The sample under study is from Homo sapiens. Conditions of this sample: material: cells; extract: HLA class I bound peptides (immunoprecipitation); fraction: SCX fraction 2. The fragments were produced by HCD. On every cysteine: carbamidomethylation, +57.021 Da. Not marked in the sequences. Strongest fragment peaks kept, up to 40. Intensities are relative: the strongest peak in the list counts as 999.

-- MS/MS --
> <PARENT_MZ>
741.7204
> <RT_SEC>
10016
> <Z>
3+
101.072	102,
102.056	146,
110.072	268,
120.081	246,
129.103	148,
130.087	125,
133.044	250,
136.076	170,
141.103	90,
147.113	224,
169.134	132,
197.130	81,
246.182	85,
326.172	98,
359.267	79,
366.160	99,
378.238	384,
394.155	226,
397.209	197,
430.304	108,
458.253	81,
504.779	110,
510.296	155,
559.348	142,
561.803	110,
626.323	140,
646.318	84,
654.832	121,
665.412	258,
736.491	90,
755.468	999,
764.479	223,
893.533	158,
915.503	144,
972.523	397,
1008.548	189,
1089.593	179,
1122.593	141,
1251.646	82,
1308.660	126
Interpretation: APLRVQVQ[+0.9840]DNEGCPVEALVK - 0.99
PTMs: deamidation on Q8
Elemental formula: C95H159N27O32S
Calculated mass: 2222.1365 Da
Protein: Filamin-A (FLNA, P21333)
Location: 705-724
Species: Homo sapiens
Order not fixed by the main ion series: A1-Q6, Q8-D9, P14-V15
Ion assignments: 101.072 [Q immonium], 102.056 [E immonium], 129.103 [y1-18], 130.087 [y1-17], 133.044 [C(cam) immonium], 141.103 [a2], 147.113 [y1], 169.134 [int PV-28], 197.130 [int PV], 246.182 [y2], 326.172 [int PVE], 359.267 [y3], 378.238 [y7(2+)], 397.209 [int PVEA], 430.304 [y4], 458.253 [y8(2+)], 504.779 [b9(2+)], 510.296 [int PVEAL], 559.348 [y5], 561.803 [b10(2+)], 626.323 [b11(2+)], 646.318 [b12-17(2+)], 654.832 [b12(2+)], 665.412 [b6], 755.468 [y7], 764.479 [b7], 915.503 [y8], 972.523 [y9], 1008.548 [b9], 1122.593 [b10], 1251.646 [b11], 1308.660 [b12]